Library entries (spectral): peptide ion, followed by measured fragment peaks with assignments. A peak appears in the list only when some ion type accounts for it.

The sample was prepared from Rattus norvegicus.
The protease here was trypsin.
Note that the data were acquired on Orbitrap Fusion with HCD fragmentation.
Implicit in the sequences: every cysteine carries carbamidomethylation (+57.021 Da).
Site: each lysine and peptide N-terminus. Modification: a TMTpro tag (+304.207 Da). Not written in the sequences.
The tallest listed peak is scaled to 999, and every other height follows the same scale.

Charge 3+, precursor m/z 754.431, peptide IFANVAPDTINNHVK
120.081	105	F immonium
186.087	59	int(AN)
213.087	148	int(PD)
284.124	31	int(APD)
296.124	141	int(PDT-H2O)
305.214	449	tag ion
314.134	155	int(PDT)
333.155	72	int(FAN)
344.227	143	y3 2+
351.177	32	int(NHV)
366.152	56	int(NNH)
390.303	175	a1
418.298	577	b1
449.756	48	y5-NH3 2+
451.319	999	y1
550.388	453	y2
565.336	71	y7 2+
565.366	258	b2
636.403	179	b3
655.304	34	int(PDTINN)
662.864	70	y9-NH3 2+
671.375	56	y9 2+
687.446	197	y3
722.450	55	a4
750.446	649	b4
784.463	43	y4-NH3
801.490	34	y4
849.514	257	b5
915.531	122	y5
920.551	489	b6
1132.632	44	b8
1324.718	47	y9-NH3
1341.741	115	y9
1412.777	63	y10
P(correct): 0.99

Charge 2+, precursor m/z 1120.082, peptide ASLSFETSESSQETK
305.214	570	tag ion
348.256	369	a1
376.251	999	b1
435.288	73	a2
445.272	68	b2-H2O
451.320	883	y1
463.283	728	b2
534.357	28	y2-H2O
548.372	268	a3
552.367	804	y2
558.356	149	b3-H2O
576.367	582	b3
635.402	50	a4
645.388	152	b4-H2O
663.399	589	b4
681.409	283	y3
782.472	131	a5
792.454	166	b5-H2O
809.468	212	y4
810.467	255	b5
823.395	32	y12-H2O 2+
896.499	274	y5
911.513	90	a6
939.509	434	b6
965.521	47	y6-H2O
966.509	37	y6-NH3
983.532	407	y6
1012.557	35	a7
1040.557	218	b7
1094.560	63	y7-H2O
1099.594	35	a8
1109.581	71	b8-H2O
1111.076	213	parent-H2O 2+
1127.586	93	b8
1181.597	52	y8-H2O
1199.606	233	y8
1238.621	92	b9-H2O
1256.632	165	b9
1300.653	230	y9
1325.657	62	b10-H2O
1343.660	43	b10
1412.683	45	b11-H2O
1429.697	102	y10
1558.758	72	b12
1576.757	76	y11
1663.797	101	y12
1687.795	61	b13
1776.878	36	y13
1788.832	36	b14
1863.913	73	y14
P(correct): 0.99

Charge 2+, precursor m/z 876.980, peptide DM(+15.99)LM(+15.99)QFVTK
120.081	114	F immonium
305.214	435	tag ion
392.246	330	a1
420.241	938	b1
451.320	999	y1
503.278	232	b2-CH4SO
535.340	68	y2-NH3
552.367	878	y2
567.276	175	b2
616.362	279	b3-CH4SO
651.436	376	y3
652.366	146	a3
680.362	90	b3
763.398	158	b4-CH4SO
798.503	258	y4
844.979	885	parent-CH4SO 2+
891.456	170	b5-CH4SO
909.538	104	y5-NH3
926.563	170	y5
1009.600	209	y6-CH4SO
1038.524	161	b6-CH4SO
1073.595	187	y6
1102.524	67	b6
1137.589	168	b7-CH4SO
P(correct): 0.99